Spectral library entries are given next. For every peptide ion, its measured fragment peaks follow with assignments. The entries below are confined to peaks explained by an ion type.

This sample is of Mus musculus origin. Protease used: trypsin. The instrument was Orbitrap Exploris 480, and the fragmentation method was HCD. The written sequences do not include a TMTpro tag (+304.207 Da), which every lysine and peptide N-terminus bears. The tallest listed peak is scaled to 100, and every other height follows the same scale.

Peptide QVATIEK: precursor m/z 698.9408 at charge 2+
305.21[28%] (whole tag)
405.28[23%] (a1)
433.27[100%] (b1)
451.32[51%] (y1)
504.35[17%] (a2)
532.34[54%] (b2)
562.35[7%] (y2-18)
580.37[49%] (y2)
603.38[52%] (b3)
676.44[7%] (a4)
686.42[15%] (b4-18)
693.45[24%] (y3)
704.43[47%] (b4)
794.50[32%] (y4)
799.50[15%] (b5-18)
817.52[22%] (b5)
865.54[33%] (y5)
946.56[23%] (b6)
964.61[20%] (y6)
Conf.: 99%

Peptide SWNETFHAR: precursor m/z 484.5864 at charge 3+
102.06[25%] (imm. E)
110.07[66%] (imm. H)
120.08[36%] (imm. F)
158.09[7%] (y1-17)
159.09[78%] (imm. W)
175.12[54%] (y1)
181.11[8%] (int(HA-28))
192.11[22%] (y3^2)
209.10[20%] (int(HA))
229.13[6%] (y2-17)
246.16[44%] (y2)
257.14[8%] (int(FH-28))
285.14[29%] (int(FH))
305.21[14%] (whole tag)
364.25[17%] (a1)
366.19[21%] (y3-17)
383.22[48%] (y3)
386.18[15%] (int(TFH))
392.25[100%] (b1)
513.26[11%] (y4-17)
530.29[62%] (y4)
550.33[18%] (a2)
560.32[7%] (b2-18)
578.33[25%] (b2)
631.33[52%] (y5)
664.38[7%] (a3)
692.37[40%] (b3)
742.37[14%] (y6-18)
760.38[20%] (y6)
821.42[10%] (b4)
857.39[7%] (y7-17)
874.42[9%] (y7)
Conf.: 99%